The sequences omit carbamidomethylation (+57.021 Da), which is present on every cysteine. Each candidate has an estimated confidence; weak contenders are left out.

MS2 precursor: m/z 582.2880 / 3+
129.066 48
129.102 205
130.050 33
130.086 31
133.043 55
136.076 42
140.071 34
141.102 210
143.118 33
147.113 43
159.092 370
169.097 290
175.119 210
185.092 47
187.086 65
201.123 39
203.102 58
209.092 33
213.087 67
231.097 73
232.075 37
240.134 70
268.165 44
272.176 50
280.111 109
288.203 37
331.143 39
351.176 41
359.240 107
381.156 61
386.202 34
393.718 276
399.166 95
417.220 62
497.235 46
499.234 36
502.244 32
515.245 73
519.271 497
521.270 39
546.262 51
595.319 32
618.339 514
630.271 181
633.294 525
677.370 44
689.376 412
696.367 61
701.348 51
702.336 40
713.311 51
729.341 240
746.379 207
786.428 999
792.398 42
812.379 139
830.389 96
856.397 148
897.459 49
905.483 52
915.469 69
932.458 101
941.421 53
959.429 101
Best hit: AGEKEDVTEPAVCALR (confidence 99%)
Modifications: only the fixed ones; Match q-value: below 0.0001; Taxon: Dicentrarchus labrax; Precursor neutral mass: 1743.842 Da; Order not shown by the fragments: A1-G2, E3-K4
What each peak is: 175.12 (y1), 288.20 (y2), 359.24 (y3), 519.27 (y4), 618.34 (y5), 689.38 (y6), 786.43 (y7), 393.72 (y7^2+), 915.47 (y8), 129.07 (b2), 386.20 (b4), 515.25 (b5), 630.27 (b6), 729.34 (b7), 830.39 (b8), 959.43 (b9), 502.24 (y4-NH3), 897.46 (y8-H2O), 185.09 (b4-NH3^2+), 497.24 (b5-H2O), 812.38 (b8-H2O), 941.42 (b9-H2O), 701.35 (a7), 141.10 (internal PA-CO), 169.10 (internal PA), 201.12 (internal VT), 203.10 (internal TE-CO), 213.09 (internal TE-H2O), 231.10 (internal TE), 232.08 (internal CA), 268.17 (internal PAV), 331.14 (internal AVC), 499.23 (internal PAVCA), 133.04 (imm C(cam))

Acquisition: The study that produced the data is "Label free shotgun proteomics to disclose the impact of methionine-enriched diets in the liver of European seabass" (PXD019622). Taxonomy: Dicentrarchus labrax. Conditions of this sample: material: liver; time: 85 days of feeding. Enzyme used for proteolysis: trypsin. The measurements were made on Q Exactive.